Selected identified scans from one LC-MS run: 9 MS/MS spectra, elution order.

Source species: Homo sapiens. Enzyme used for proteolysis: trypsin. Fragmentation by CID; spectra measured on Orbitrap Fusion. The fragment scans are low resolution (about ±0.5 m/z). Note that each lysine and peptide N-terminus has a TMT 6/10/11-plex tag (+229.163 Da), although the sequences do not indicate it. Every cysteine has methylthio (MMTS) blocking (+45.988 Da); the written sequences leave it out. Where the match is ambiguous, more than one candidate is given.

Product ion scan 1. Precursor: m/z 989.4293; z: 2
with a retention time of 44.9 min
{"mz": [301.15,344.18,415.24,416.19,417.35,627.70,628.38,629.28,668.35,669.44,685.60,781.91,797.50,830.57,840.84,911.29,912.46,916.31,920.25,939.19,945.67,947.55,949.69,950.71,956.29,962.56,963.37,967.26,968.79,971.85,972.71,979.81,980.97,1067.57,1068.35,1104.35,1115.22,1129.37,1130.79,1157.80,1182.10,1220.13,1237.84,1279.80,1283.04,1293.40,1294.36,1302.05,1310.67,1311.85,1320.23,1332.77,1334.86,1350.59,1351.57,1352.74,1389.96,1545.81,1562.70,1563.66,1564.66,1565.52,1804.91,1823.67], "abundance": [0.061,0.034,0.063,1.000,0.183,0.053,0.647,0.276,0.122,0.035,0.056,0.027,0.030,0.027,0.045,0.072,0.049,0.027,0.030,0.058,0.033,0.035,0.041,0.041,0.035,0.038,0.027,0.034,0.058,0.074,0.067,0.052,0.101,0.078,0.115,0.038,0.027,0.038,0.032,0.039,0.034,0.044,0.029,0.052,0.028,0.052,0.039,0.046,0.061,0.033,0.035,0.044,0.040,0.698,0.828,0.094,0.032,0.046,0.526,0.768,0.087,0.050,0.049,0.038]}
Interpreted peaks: 301.15 b1+, 344.18 y3-NH3+, 416.19 b2+, 417.35 b2+ M+1, 628.38 b4+, 629.28 b4+ M+1, 668.35 y6+, 669.44 y6+ M+1, 781.91 y15++, 797.50 y7+, 911.29 b7+, 912.46 b7+ M+1, 1067.57 y10+, 1310.67 b11+, 1311.85 b11+ M+1, 1350.59 y13+, 1562.70 y15+
Best hit: ADPDGPEAQAEACSGER
How sure: near certain, 99%
Runners-up: none in contention
Precursor error: +1.7 ppm | Measured neutral mass: 1976.844 Da

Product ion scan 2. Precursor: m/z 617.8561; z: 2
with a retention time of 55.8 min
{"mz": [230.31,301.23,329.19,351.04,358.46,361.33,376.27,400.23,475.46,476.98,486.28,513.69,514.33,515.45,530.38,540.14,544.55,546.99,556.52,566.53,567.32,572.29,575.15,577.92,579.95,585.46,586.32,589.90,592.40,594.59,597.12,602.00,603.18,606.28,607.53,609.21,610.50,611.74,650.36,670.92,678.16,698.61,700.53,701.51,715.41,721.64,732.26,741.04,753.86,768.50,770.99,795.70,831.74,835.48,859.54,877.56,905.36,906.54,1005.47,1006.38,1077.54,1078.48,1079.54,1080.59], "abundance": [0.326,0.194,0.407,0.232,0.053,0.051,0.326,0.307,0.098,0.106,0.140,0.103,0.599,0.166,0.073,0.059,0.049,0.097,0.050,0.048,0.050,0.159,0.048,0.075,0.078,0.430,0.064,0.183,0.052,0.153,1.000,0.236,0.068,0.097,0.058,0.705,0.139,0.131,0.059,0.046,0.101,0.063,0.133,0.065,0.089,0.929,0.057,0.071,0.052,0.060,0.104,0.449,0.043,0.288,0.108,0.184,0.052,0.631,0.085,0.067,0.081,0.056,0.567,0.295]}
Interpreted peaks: 301.23 a1+, 329.19 b1+, 361.33 y4++, 376.27 y1+, 400.23 b2+, 475.46 y2+, 486.28 a3+, 514.33 b3+, 515.45 b3+ M+1, 606.28 y3-H2O+, 609.21 precursor-H2O++, 835.48 y5+, 859.54 b6+, 906.54 y6+
Best hit: VANPCVK
How sure: very likely, 95%
Runners-up: none in contention
Precursor error: -0.2 ppm | Measured neutral mass: 1233.698 Da

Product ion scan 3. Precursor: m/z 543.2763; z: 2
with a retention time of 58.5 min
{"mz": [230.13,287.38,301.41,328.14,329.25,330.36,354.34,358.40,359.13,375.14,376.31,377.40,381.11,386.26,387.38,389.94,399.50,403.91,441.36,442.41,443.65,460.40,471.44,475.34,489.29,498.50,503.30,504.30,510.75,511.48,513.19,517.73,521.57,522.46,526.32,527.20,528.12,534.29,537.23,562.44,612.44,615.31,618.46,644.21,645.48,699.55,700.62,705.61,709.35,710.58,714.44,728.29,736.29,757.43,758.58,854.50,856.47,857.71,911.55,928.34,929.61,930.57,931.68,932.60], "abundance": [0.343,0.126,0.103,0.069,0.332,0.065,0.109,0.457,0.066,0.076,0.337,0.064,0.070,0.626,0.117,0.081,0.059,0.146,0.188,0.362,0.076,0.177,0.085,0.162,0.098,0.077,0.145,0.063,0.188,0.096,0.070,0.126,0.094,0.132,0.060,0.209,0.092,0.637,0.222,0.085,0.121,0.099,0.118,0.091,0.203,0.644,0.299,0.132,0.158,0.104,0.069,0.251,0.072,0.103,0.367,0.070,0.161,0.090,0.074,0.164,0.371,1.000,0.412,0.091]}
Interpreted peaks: 358.40 b1+, 381.11 y3+, 471.44 b2+, 534.29 precursor-H2O++, 615.31 y5+, 618.46 b3+, 705.61 b4+, 728.29 y6+, 854.50 b5+, 911.55 b6+
Best hit: QIFSCGR
How sure: very likely, 90%
Runners-up: none in contention
Precursor error: +1.8 ppm | Measured neutral mass: 1084.538 Da

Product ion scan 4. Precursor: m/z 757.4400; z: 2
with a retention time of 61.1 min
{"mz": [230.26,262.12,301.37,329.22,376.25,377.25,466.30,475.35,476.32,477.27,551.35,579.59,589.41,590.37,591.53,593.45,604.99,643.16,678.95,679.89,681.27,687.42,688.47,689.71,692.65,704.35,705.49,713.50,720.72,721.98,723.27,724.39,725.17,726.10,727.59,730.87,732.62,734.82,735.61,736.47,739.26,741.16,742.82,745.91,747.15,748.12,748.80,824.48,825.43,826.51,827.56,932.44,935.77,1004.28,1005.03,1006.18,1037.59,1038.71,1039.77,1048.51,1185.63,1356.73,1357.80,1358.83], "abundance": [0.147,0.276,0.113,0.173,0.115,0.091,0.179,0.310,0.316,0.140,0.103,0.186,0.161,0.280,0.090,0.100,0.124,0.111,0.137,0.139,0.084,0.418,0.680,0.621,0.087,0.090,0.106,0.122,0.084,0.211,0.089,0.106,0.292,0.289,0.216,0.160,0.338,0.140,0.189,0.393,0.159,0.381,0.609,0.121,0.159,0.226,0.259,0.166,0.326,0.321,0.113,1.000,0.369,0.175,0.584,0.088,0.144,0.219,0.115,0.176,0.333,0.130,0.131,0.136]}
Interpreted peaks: 301.37 a1+, 329.22 b1+, 376.25 y1+, 475.35 y2+, 590.37 y3+, 591.53 y3+ M+1, 593.45 y8++, 687.42 y4+, 824.48 y5+, 1185.63 y8+
Best hit: VCLVHPDVK
How sure: very likely, 90%
Runners-up: none in contention
Precursor error: +6.1 ppm | Measured neutral mass: 1512.865 Da

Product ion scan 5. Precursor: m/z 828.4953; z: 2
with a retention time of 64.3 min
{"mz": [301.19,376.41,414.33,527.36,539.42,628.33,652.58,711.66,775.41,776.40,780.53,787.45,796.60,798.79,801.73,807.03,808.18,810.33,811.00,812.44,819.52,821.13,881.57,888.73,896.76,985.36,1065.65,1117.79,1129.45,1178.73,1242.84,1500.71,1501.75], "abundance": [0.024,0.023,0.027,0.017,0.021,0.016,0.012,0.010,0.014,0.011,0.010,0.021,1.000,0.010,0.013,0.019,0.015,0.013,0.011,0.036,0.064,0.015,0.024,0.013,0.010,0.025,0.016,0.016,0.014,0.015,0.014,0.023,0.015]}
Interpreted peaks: 301.19 b1+, 376.41 y1+, 414.33 b2+, 539.42 y2+, 780.53 y4+, 819.52 precursor-H2O++, 881.57 y5+
Best hit: AILTM(+15.99)TQLYK
How sure: very likely, 90%
Runners-up: none in contention
Precursor error: +1.6 ppm | Measured neutral mass: 1654.976 Da

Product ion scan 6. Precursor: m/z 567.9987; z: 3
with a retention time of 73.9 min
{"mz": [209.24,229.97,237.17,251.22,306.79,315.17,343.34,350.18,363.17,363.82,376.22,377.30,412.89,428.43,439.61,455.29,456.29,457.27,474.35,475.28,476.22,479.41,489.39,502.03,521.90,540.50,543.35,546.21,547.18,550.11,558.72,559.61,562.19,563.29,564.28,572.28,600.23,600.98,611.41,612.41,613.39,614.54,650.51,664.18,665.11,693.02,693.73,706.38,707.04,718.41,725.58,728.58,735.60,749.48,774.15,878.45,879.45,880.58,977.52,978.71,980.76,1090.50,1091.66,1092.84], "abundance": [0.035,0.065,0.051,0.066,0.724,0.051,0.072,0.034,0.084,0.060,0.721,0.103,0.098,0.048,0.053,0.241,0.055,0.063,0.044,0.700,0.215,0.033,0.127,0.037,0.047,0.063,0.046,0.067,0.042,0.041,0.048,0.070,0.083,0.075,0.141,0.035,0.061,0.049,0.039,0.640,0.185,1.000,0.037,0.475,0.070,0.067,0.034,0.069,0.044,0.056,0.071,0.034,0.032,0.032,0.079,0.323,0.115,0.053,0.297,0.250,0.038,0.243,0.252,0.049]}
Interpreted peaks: 306.79 y3++, 315.17 a1+, 343.34 b1+, 363.17 y4++, 376.22 y1+, 377.30 y1+ M+1, 412.89 y5++, 428.43 a2+, 475.28 y2+, 476.22 y2+ M+1, 489.39 b7++, 543.35 b3+, 562.19 precursor-H2O+++, 612.41 y3+, 613.39 y3+ M+1, 614.54 b9++, 664.18 b10++, 725.58 y4+, 749.48 b5+, 878.45 b6+, 879.45 b6+ M+1, 977.52 b7+, 1090.50 b8+
Best hit: ILSCGEVIHVK
How sure: near certain, 99%
Runners-up: none in contention
Precursor error: +1.1 ppm | Measured neutral mass: 1700.974 Da

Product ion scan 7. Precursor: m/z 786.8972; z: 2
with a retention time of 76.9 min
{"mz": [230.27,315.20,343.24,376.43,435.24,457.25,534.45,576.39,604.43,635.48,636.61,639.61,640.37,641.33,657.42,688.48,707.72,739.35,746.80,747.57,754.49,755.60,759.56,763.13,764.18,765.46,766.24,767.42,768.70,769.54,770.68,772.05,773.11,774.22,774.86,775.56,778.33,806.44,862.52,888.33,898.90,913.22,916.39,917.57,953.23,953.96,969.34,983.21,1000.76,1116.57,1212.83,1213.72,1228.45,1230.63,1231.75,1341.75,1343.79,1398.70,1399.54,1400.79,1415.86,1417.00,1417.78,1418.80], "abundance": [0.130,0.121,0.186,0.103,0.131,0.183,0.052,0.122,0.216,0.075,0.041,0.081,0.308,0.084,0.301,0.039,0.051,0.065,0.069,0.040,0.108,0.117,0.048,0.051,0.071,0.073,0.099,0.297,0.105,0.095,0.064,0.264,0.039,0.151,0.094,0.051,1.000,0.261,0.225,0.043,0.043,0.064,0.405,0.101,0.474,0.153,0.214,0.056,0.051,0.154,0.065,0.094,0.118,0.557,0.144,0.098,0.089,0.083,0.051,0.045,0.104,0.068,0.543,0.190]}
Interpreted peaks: 315.20 a1+, 343.24 b1+, 457.25 b2+, 576.39 a3+, 604.43 b3+, 640.37 y7-NH3+, 641.33 y7-NH3+ M+1, 657.42 y7+, 739.35 a4+, 767.42 b4+, 806.44 y8+, 888.33 a5+, 916.39 b5+, 917.57 b5+ M+1, 969.34 y9+, 1116.57 y10+, 1228.45 b9+, 1230.63 y11+, 1231.75 y11+ M+1, 1341.75 b10+, 1398.70 b11+, 1399.54 b11+ M+1
Best hit: INFYCPGSALGR
How sure: near certain, 99%
Runners-up: none in contention
Precursor error: +0.4 ppm | Measured neutral mass: 1571.780 Da

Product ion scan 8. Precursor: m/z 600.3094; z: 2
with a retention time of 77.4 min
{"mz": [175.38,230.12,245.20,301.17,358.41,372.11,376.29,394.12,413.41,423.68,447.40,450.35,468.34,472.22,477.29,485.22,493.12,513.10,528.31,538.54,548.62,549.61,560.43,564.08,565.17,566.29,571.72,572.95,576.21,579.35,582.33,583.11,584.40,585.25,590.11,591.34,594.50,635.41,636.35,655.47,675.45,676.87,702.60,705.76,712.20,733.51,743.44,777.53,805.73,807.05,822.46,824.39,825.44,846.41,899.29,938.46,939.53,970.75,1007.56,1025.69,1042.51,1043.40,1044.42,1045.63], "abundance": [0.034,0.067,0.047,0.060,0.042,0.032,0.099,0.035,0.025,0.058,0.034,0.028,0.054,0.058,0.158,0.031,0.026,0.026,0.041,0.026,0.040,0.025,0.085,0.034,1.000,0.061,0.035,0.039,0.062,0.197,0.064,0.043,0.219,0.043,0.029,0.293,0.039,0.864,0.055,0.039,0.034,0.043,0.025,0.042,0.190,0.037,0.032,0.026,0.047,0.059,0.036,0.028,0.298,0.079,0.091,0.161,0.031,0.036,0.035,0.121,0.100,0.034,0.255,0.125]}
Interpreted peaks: 301.17 b1+, 565.17 b3+, 566.29 b3+ M+1, 591.34 precursor-H2O++, 635.41 y5+, 636.35 y5+ M+1, 712.20 b4+, 825.44 b5+, 899.29 y7+, 938.46 b6+, 939.53 b6+ M+1, 1007.56 b7-H2O+, 1025.69 b7+
Best hit: ACDFLLSR
How sure: near certain, 99%
Runners-up: none in contention
Precursor error: +0.1 ppm | Measured neutral mass: 1198.604 Da

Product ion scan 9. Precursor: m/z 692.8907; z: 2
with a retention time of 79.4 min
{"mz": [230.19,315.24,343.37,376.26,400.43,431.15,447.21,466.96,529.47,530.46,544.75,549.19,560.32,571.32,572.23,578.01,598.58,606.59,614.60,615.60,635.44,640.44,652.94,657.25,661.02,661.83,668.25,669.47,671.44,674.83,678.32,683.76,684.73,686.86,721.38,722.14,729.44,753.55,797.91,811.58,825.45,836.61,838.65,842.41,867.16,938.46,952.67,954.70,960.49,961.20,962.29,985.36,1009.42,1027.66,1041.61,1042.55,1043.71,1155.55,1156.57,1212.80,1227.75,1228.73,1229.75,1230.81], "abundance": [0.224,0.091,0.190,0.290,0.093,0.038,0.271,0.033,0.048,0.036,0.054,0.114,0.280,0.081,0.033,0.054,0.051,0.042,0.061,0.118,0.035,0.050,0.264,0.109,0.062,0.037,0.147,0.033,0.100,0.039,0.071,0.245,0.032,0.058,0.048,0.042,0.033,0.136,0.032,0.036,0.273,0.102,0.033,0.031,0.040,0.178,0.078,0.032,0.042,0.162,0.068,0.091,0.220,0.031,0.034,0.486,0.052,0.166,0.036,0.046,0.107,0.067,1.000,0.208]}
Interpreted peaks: 315.24 a1+, 343.37 b1+, 376.26 y1+, 400.43 b2+, 447.21 y2+, 549.19 b3+, 560.32 y3+, 668.25 a4+, 671.44 y4-H2O+, 678.32 b4-H2O+, 683.76 precursor-H2O++, 825.45 b5+, 836.61 y5+, 938.46 b6+, 985.36 y6+, 1009.42 b7+, 1042.55 y7+, 1043.71 y7+ M+1
Best hit: LGCFEIAK
How sure: near certain, 99%
Runners-up: none in contention
Precursor error: +0.6 ppm | Measured neutral mass: 1383.767 Da